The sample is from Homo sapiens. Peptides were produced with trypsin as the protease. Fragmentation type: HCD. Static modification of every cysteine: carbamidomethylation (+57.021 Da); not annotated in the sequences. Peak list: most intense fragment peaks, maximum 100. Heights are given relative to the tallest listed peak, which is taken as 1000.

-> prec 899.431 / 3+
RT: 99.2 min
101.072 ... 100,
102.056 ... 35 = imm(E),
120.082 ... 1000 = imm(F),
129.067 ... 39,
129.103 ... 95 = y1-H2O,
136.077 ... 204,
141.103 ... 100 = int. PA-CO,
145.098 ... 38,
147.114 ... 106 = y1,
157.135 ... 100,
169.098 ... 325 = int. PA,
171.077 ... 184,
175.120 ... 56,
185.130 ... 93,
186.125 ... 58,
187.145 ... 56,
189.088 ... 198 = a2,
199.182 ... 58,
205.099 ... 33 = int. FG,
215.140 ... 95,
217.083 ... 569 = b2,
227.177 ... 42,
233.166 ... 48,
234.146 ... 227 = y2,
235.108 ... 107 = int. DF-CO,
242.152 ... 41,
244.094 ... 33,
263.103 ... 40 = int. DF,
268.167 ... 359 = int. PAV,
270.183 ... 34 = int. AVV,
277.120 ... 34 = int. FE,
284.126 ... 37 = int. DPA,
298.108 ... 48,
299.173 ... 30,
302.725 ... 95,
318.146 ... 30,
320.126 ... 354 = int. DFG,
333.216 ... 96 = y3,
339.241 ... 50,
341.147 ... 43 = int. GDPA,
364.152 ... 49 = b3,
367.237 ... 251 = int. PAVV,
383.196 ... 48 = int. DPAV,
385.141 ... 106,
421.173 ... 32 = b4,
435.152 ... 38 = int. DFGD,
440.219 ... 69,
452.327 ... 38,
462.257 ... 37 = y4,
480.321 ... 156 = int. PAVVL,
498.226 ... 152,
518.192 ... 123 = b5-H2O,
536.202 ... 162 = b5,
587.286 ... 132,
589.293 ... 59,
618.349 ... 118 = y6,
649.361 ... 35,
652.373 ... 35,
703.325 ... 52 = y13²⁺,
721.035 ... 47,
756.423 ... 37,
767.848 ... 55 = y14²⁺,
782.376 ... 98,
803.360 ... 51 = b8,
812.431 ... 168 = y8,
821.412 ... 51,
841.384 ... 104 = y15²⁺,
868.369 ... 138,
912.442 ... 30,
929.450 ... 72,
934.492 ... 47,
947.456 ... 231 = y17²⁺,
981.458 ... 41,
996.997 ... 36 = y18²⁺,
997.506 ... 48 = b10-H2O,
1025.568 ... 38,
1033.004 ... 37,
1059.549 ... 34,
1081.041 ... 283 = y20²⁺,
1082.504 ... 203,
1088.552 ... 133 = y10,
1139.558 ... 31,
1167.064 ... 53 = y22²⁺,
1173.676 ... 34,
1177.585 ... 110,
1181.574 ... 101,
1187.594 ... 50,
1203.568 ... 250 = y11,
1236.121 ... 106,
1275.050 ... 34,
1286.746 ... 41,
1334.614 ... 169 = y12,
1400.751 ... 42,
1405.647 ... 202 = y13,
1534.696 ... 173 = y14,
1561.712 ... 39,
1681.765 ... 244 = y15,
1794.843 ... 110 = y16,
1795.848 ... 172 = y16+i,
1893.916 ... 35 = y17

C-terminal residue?
K, lysine.

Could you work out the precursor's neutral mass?
Applying (m/z − 1.00728) × 3 yields 2695.271 Da.

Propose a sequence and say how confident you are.
TDFGDPAVVLFEAMDFEGHGVEVSK, 99%

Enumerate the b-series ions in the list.
b2, b3, b4, b5 and b8.